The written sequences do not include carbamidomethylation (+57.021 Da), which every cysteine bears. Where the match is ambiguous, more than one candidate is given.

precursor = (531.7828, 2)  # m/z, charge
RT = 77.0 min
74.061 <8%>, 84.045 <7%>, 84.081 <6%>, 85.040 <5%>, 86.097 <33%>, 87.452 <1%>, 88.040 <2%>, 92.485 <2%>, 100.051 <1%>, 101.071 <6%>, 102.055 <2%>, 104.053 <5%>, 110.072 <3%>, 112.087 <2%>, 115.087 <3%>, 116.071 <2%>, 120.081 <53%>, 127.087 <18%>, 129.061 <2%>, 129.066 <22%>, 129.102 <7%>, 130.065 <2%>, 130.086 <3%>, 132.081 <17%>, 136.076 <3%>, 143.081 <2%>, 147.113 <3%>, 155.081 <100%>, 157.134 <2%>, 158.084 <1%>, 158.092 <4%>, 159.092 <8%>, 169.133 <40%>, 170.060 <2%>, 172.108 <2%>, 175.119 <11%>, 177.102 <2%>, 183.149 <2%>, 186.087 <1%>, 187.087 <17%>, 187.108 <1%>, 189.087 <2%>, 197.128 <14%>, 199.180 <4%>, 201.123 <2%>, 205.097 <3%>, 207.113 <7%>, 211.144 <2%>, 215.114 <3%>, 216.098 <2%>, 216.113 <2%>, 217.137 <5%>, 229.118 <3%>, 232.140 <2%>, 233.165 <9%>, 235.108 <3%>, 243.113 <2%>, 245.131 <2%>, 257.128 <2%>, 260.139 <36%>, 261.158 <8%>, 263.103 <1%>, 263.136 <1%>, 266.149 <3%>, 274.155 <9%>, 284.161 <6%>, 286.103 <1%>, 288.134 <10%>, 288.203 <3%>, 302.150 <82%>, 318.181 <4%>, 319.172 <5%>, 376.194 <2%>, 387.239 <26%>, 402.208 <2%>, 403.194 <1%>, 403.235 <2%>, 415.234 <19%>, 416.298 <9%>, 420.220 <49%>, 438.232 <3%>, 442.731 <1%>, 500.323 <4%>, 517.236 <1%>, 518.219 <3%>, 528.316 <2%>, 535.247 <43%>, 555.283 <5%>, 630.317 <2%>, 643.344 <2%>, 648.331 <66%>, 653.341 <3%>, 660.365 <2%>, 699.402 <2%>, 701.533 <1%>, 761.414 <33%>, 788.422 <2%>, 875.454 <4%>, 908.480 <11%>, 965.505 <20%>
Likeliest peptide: PGFLLDTSGR (prob. 0.99)
Mods: none | Molecular formula: C47H75N13O15 | Calculated mass: 1061.5506 Da | Share of listed intensity explained: 67% | Bonds covered: 9 of 9 | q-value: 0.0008 | Protein's organism: Dicentrarchus labrax | Measured neutral mass: 1061.551 Da | Residues the ladder does not order: none
Matched peaks: 74.061 is immonium T, 86.097 is immonium L/I, 88.040 is immonium D, 112.087 is immonium R-17, 120.081 is immonium F, 127.087 is a2, 155.081 is b2, 158.092 is y1-17, 175.119 is y1, 177.102 is int GF-28, 189.087 is int TS, 201.123 is int LD-28, 205.097 is int GF, 215.114 is y2-17, 229.118 is int LD, 232.140 is y2, 233.165 is int FL-28, 261.158 is int FL, 274.155 is a3, 302.150 is b3, 318.181 is int GFL, 319.172 is y3, 387.239 is a4, 402.208 is y4-18, 403.194 is y4-17, 415.234 is b4, 420.220 is y4, 500.323 is a5, 517.236 is y5-18, 518.219 is y5-17, 528.316 is b5, 535.247 is y5, 630.317 is y6-18, 643.344 is b6, 648.331 is y6, 761.414 is y7, 908.480 is y8, 965.505 is y9

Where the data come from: Origin (species): Dicentrarchus labrax. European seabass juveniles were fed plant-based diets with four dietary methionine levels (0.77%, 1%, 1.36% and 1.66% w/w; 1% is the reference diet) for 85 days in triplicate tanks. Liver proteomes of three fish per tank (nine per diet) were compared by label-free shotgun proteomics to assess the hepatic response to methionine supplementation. The protease here was trypsin. MS instrument: Q Exactive.